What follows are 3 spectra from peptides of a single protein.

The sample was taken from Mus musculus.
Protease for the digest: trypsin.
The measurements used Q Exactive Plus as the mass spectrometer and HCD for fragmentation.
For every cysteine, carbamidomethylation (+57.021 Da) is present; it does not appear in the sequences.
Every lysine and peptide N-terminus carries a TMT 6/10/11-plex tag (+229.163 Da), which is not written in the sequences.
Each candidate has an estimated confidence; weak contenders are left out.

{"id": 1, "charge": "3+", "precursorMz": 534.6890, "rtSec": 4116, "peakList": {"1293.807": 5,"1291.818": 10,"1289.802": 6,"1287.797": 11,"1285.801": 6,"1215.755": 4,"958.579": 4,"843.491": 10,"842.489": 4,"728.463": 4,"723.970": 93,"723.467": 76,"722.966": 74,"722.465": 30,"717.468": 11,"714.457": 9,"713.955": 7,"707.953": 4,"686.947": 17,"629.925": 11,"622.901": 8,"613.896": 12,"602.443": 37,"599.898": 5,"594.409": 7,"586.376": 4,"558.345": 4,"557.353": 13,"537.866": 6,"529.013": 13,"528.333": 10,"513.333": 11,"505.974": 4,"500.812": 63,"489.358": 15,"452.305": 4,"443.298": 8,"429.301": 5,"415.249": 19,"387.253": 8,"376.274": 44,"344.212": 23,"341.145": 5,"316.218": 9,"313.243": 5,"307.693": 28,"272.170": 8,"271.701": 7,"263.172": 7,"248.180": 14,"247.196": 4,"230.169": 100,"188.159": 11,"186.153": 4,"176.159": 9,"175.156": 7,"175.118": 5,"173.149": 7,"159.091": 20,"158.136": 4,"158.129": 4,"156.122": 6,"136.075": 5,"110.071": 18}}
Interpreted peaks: intact tag = 230.17, a1+ = 316.22, b1+ = 344.21, y1+ = 376.27, a2+ = 387.25, b2+ = 415.25, b4++ = 443.30, y2+ = 489.36, b5++ = 500.81, b3+ = 528.33, prec-NH3+++ = 529.01, y5++ = 537.87, b6++ = 557.35, internal LKD = 586.38, y6++ = 594.41, y3+ = 602.44, b7++ = 613.90, y7++ = 629.93, y4+ = 717.47
Proposed sequence: NALKDLLK [high, 99%]

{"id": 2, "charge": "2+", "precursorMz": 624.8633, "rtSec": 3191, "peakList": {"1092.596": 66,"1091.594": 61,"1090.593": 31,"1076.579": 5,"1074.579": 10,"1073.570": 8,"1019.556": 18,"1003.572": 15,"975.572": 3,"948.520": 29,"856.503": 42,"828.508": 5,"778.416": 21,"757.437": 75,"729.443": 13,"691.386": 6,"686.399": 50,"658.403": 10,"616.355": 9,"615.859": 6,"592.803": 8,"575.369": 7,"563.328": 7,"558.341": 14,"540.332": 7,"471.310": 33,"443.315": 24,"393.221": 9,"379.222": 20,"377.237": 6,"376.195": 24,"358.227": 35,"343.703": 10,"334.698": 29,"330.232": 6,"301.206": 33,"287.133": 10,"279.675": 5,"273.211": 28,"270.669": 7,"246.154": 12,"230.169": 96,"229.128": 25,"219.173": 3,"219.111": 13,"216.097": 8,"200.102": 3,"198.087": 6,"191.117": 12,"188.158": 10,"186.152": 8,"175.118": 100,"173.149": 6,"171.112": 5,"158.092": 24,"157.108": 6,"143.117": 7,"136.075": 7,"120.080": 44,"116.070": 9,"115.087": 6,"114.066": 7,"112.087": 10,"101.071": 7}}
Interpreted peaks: imm Q = 101.07, imm R-NH3 = 112.09, imm F = 120.08, internal GI-CO = 143.12, y1-H2O+ = 157.11, y1-NH3+ = 158.09, internal GI = 171.11, y1+ = 175.12, internal FA-CO = 191.12, internal SQ-H2O = 198.09, internal QA = 200.10, internal SQ = 216.10, internal FA = 219.11, y2-NH3+ = 229.13, intact tag = 230.17, y2+ = 246.15, a1+ = 273.21, internal SQA = 287.13, b1+ = 301.21, a2+ = 330.23, b2+ = 358.23, y3-NH3+ = 376.20, y3+ = 393.22, a3+ = 443.32, b3+ = 471.31, b4-H2O+ = 540.33, b4+ = 558.34, y5+ = 563.33, prec-H2O++ = 615.86, prec-NH3++ = 616.36, a5+ = 658.40, b5+ = 686.40, y6+ = 691.39, a6+ = 729.44, b6+ = 757.44, y7+ = 778.42, a7+ = 828.51, b7+ = 856.50, y9+ = 948.52, a8+ = 975.57, b8+ = 1003.57
Proposed sequence: AGISQAVFAR [high, 99%]

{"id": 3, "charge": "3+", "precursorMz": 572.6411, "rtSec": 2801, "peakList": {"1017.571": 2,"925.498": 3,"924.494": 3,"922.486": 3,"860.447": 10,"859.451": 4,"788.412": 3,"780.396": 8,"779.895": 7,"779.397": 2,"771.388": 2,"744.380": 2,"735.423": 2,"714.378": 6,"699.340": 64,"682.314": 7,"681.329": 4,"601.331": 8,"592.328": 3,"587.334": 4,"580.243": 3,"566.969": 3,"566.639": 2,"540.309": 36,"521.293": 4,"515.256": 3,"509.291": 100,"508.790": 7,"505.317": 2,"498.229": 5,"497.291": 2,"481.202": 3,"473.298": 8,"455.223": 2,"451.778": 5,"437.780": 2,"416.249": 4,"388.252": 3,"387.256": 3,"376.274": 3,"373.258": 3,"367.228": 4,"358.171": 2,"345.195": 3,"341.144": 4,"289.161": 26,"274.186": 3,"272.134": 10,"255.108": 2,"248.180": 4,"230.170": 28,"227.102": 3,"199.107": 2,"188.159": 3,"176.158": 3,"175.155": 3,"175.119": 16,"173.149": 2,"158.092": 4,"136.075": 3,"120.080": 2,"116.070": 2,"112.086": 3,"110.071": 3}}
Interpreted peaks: imm R-NH3 = 112.09, y1-NH3+ = 158.09, y1+ = 175.12, internal PE-CO = 199.11, internal PE = 227.10, intact tag = 230.17, y2-NH3+ = 272.13, y2+ = 289.16, internal PEN = 341.14, b2++ = 387.26, a1+ = 388.25, b1+ = 416.25, b3++ = 451.78, y4-NH3+ = 498.23, b4++ = 509.29, y4+ = 515.26, prec-H2O+++ = 566.64, prec-NH3+++ = 566.97, b6-H2O++ = 592.33, b6++ = 601.33, y6-H2O+ = 681.33, y6-NH3+ = 682.31, y6+ = 699.34, b8++ = 714.38, b4+ = 1017.57
Proposed sequence: WKEDPSPENR [high, 99%]

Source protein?
DNA-binding protein SATB1 (Satb1, Q60611).

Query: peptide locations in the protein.
NALKDLLK (191-198), AGISQAVFAR (386-395), WKEDPSPENR (534-543).

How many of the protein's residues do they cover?
28 of 764 residues; coverage 4%.